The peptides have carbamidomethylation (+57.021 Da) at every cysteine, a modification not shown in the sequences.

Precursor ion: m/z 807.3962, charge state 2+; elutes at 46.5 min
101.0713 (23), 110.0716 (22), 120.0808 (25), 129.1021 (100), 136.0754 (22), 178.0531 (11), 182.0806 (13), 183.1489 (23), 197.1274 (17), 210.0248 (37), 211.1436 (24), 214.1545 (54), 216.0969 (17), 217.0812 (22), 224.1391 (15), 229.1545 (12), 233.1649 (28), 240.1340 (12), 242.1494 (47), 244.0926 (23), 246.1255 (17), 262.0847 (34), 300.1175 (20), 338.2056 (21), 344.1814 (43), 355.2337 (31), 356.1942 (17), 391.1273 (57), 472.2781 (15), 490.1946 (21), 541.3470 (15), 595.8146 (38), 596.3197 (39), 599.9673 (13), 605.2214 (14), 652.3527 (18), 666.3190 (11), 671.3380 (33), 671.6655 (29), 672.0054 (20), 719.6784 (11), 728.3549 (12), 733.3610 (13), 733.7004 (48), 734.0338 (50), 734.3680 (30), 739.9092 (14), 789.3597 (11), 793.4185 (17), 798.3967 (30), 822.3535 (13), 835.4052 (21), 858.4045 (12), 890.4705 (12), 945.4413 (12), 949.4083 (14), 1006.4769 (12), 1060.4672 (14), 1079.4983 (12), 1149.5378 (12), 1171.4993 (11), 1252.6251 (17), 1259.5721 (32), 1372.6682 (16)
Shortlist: {"QLIAQDNETEKPID": "very likely, 85%"}
Elemental formula: C68H112N18O27
Calculated monoisotopic mass: 1612.7944 Da
Mass error: -10.3 ppm
Share of listed intensity explained: 28%
Bonds covered: 6 of 13
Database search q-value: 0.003
Protein: Excitatory amino acid transporter 1 (SLC1A3, P43003)
Precursor neutral mass: 1612.778 Da
Assigned peaks: a2 at 214.1545, b2 at 242.1494, y3 at 344.1814, y11 at 1259.5721, b3 at 355.2337, y13-H2O(2+) at 734.3680, prec-H2O(2+) at 798.3967, a1 at 101.0713, b3-NH3 at 338.2056, b11-H2O at 1252.6251, y12 at 1372.6682, b2-H2O at 224.1391, y4 at 472.2781, y9 at 1060.4672, y8 at 945.4413, y10-NH3 at 1171.4993

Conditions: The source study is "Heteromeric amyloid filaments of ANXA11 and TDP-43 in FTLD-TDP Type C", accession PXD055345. The material is from Homo sapiens. Conditions of this sample: material: prefrontal cortex, sarkosyl-insoluble filament extract; clinical group: FTLD-TDP type C; extract: sarkosyl-insoluble, chymotrypsin digest; fraction: 1. The sample was digested using chymotrypsin. Mass spectrometer: Q Exactive Plus. Fragmentation method: HCD.